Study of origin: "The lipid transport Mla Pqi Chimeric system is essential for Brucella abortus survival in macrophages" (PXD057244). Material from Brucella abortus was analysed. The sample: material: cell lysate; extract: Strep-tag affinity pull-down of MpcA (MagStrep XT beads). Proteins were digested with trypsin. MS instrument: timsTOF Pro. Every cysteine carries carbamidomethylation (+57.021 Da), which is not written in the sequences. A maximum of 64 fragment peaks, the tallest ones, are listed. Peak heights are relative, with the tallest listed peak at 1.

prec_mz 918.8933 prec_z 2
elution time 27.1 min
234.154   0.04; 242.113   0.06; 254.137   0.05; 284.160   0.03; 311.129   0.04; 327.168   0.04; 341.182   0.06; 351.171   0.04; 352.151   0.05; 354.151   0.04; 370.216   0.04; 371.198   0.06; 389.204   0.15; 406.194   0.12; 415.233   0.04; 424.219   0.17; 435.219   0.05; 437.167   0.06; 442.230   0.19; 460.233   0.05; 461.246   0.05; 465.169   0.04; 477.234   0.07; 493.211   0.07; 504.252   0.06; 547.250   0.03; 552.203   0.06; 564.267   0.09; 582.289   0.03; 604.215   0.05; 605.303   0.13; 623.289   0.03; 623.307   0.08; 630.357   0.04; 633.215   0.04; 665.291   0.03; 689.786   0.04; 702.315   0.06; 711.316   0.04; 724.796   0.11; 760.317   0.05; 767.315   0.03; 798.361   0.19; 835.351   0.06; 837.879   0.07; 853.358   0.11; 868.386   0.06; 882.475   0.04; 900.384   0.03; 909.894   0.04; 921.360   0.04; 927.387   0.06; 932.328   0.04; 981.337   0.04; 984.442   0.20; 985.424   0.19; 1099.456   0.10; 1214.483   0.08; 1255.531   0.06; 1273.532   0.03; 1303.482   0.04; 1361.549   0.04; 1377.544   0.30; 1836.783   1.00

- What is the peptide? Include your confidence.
  TSLSAYDDGESFSAGN(+0.98)SK (good, 85%)

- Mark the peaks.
  y4 406.194
y5 477.234
y6 564.267
y8 798.361
y10 984.442
y11 1099.456
y12 1214.483
y13 1377.544
y14(2+) 724.796
b4 389.204
b5 460.233
b6 623.307
b8 853.358
b12 1273.532
b3-H2O 284.160
b4-H2O 371.198
b5-H2O 442.230
b6-H2O 605.303
b8-H2O 835.351
b12-H2O 1255.531
p-H2O(2+) 909.894
p 1836.783
int SAYD 437.167

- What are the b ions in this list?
  b4, b5, b6, b8 and b12.

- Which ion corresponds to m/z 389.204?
  m/z 389.204 represents b4, namely the first 4 residues (TSLS), charge 1+.

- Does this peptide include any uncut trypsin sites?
  It has none.

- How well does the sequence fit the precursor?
  Since the calculated m/z is 918.8921, the error works out to +1.3 ppm.